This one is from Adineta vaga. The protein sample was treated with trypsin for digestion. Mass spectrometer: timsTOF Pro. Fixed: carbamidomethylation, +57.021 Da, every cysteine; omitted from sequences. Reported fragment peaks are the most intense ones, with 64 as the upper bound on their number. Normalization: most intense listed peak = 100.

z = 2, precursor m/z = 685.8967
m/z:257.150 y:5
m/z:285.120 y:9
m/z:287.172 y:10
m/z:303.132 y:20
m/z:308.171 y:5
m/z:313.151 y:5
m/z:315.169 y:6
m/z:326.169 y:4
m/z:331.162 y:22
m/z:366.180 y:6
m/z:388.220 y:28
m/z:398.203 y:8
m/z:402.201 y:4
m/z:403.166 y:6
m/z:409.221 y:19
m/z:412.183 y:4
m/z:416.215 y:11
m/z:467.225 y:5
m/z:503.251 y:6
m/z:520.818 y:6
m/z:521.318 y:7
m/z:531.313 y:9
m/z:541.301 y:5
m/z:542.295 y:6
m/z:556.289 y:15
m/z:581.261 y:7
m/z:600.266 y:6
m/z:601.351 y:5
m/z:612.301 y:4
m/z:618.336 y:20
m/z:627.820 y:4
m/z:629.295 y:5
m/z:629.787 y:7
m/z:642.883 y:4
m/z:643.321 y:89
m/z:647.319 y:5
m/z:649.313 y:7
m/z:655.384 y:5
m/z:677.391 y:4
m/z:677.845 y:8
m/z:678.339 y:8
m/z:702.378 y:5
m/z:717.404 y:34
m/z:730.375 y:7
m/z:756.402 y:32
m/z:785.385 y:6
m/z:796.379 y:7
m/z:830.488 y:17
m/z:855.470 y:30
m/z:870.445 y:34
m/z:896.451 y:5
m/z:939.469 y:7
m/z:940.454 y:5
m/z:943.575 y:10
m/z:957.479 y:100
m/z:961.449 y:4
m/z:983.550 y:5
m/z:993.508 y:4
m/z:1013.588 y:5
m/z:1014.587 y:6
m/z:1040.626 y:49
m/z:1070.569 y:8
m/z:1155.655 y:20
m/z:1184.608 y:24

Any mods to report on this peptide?
Negative.

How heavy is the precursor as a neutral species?
It comes to 1369.779 Da, via (m/z − 1.00728) × 2.

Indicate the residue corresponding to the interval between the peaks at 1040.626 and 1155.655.
That is a gap of 115.029, so it matches aspartate (D) (residue mass 115.027).

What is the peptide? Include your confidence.
* SKDPLIVSLGWR: 99%

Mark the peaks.
313.151: b3-H2O | 331.162: b3 | 520.818: y9²⁺ | 521.318: y9²⁺ isotope | 541.301: b5 | 618.336: y5 | 717.404: y6 | 830.488: y7 | 943.575: y8 | 1040.626: y9 | 1155.655: y10
Likely also present: TSGGISNISFSFR/2 at m/z 686.85, with 303.132: b4 | 409.221: y3 | 416.215: b5 | 503.251: b6 | 556.289: y4 | 643.321: y5 | 730.375: b8 | 756.402: y6 | 870.445: y7 | 957.479: y8 | 1070.569: y9 | 1184.608: y11